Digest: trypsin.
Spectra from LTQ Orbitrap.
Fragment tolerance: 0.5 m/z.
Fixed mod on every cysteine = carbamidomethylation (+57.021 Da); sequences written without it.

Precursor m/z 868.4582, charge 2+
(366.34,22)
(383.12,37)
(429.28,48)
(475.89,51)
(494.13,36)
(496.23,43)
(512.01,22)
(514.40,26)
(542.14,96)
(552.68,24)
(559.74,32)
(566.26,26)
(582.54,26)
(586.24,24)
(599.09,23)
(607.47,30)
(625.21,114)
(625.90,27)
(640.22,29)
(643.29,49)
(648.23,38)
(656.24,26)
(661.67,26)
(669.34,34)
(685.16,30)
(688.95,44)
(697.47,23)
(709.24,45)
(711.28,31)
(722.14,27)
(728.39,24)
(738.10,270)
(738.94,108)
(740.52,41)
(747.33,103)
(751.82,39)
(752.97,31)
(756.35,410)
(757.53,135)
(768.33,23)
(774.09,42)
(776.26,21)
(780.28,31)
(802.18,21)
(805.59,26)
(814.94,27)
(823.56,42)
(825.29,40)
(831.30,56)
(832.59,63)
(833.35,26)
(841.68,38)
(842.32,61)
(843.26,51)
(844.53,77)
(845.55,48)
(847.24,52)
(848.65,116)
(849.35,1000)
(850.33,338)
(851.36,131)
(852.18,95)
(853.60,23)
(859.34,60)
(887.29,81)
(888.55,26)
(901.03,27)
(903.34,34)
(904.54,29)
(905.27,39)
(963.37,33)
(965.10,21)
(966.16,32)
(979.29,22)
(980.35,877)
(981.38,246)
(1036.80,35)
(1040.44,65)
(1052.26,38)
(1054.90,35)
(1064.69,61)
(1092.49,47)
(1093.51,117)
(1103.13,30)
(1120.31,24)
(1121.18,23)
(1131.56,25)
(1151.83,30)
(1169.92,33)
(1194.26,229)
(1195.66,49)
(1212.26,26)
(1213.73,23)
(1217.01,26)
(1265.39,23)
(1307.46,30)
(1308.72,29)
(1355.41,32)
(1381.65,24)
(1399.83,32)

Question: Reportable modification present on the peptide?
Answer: Yes, the peptide carries a heavy SILAC label on K15.

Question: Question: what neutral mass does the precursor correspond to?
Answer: 1734.902 Da, which is the difference m/z − 1.00728 multiplied by 2.

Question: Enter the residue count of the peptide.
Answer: The peptide has 15 residues.

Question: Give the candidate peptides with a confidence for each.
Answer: LEWLTLMPDAANLDK[+6.0201]
Estimated confidence: 99%

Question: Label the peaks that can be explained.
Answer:
542.14 → b4
566.26 → y5
625.21 → b5-H2O
643.29 → b5
728.39 → a6
747.33 → y13++
756.35 → b6
757.53 → b6 isotope
831.30 → y8-H2O
849.35 → y8
850.33 → y8 isotope
887.29 → b7
963.37 → y9-NH3
980.35 → y9
981.38 → y9 isotope
1093.51 → y10

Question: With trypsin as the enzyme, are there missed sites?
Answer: It has none.